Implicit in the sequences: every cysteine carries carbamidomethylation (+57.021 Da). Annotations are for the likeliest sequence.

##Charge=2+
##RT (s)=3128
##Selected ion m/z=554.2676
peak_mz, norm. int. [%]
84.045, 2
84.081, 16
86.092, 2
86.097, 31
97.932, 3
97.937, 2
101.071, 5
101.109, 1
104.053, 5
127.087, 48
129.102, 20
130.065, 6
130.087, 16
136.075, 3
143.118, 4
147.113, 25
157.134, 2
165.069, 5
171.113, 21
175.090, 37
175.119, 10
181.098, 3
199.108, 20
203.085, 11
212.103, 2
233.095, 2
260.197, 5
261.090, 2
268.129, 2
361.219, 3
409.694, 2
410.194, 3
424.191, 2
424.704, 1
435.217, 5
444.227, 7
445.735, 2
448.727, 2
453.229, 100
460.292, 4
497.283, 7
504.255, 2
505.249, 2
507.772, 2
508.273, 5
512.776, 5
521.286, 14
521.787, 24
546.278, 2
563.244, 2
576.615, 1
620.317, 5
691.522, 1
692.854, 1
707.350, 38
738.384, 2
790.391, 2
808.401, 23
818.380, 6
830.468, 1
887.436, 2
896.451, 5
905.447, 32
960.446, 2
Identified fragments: 104.053 (immonium M), 171.113 (int(PT-CO)), 175.090 (a(2)), 175.119 (y(1)), 181.098 (int(PT-H2O)), 199.108 (int(PT)), 203.085 (b(2)), 361.219 (y(3)), 444.227 (y(8)-H2O^2), 453.229 (y(8)^2), 460.292 (y(4)), 620.317 (y(5)), 707.350 (y(6)), 790.391 (y(7)-H2O), 808.401 (y(7)), 887.436 (y(8)-H2O), 905.447 (y(8))
Proposed sequence: AMPTSCVSVR, probability 0.99
Modified residues: only the fixed ones; Backbone bonds with an ion: 7 of 9; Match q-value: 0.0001; Protein: UMOD/GP2/OIT3-like D8C domain-containing protein (NEMVEDRAFT_v1g239786, A7RPI5); Residues the ladder does not order: A1-M2, S8-V9

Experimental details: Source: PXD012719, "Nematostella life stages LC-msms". The sample derives from Nematostella vectensis. Digested with trypsin. Fragment spectra were generated by HCD and measured on Q Exactive.